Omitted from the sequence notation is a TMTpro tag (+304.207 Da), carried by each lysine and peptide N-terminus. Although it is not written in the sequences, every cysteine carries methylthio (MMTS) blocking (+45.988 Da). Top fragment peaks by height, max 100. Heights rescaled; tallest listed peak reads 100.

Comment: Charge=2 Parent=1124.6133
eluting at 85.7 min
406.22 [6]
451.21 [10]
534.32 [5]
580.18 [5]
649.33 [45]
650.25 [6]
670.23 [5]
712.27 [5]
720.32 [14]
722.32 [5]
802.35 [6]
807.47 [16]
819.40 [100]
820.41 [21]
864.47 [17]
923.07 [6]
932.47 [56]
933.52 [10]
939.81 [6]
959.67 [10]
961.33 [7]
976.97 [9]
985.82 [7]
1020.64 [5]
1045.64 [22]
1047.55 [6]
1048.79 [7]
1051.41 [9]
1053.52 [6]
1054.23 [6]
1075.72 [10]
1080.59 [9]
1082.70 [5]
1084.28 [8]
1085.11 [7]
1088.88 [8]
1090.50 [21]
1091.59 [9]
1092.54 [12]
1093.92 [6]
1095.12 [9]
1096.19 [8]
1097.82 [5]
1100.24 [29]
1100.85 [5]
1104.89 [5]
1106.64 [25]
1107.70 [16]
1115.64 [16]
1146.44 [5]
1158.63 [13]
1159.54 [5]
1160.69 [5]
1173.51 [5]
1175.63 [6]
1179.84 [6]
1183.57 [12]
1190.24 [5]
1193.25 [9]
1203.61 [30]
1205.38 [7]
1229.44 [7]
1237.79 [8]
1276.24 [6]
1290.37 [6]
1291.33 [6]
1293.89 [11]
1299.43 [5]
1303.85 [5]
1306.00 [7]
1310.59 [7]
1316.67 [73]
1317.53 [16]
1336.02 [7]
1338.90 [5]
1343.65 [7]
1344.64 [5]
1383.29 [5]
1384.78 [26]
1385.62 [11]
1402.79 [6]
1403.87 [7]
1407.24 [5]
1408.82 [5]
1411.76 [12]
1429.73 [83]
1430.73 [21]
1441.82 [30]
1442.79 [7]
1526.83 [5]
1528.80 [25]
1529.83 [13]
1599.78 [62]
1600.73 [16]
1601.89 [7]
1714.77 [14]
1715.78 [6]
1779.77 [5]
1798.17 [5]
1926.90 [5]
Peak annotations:
  451.21 y3 +EFR
  722.32 y6 +ASI
  819.40 y7 +P
  932.47 y8 +L
  1045.64 y9 +I
  1158.63 y10 +L
  1384.78 y12 +PE
  1441.82 y13 +G
  1528.80 y14 +S
  1599.78 y15 +A
  1714.77 y16 +D
  406.22 b1 +T
  534.32 b2 +Q
  649.33 b3 +D
  720.32 b4 +A
  807.47 b5 +S
  864.47 b6 +G
  961.33 b7 +P
  1090.50 b8 +E
  1203.61 b9 +L
  1316.67 b10 +I
  1429.73 b11 +L
  1526.83 b12 +P
  1926.90 b16
  802.35 y7-NH3
  1411.76 b11-H2O
  1175.63 a9
  1115.64 precursor-H2O 2+
  650.25 b3 M+1
  820.41 y7 M+1
  933.52 y8 M+1
  1091.59 b8 M+1
  1159.54 y10 M+1
  1317.53 b10 M+1
  1385.62 y12 M+1
  1430.73 b11 M+1
  1442.79 y13 M+1
  1529.83 y14 M+1
  1600.73 y15 M+1
  1715.78 y16 M+1
Top candidate: TQDASGPELILPASIEFR 0.99
Mods: only the fixed ones
Molecular formula: C94[13C]7H163N23[15N]2O32
Calculated mass: 2247.2072 Da
Precursor mass error: +2.2 ppm
Species: Homo sapiens
Observed mass: 2247.212 Da
Residues the ladder does not order: A13-I15, F17-R18

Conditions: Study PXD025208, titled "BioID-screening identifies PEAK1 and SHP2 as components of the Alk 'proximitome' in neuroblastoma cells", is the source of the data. Origin (species): Homo sapiens. Recorded for this sample: strain: neuroblastoma cell line expressing inducible ALK-BirA*; material: cells; extract: streptavidin pull-down of biotinylated proteins. Digested with trypsin. Instrument used: Orbitrap Fusion Lumos. Fragmentation used: CID. Fragment m/z values are accurate only to about 0.5.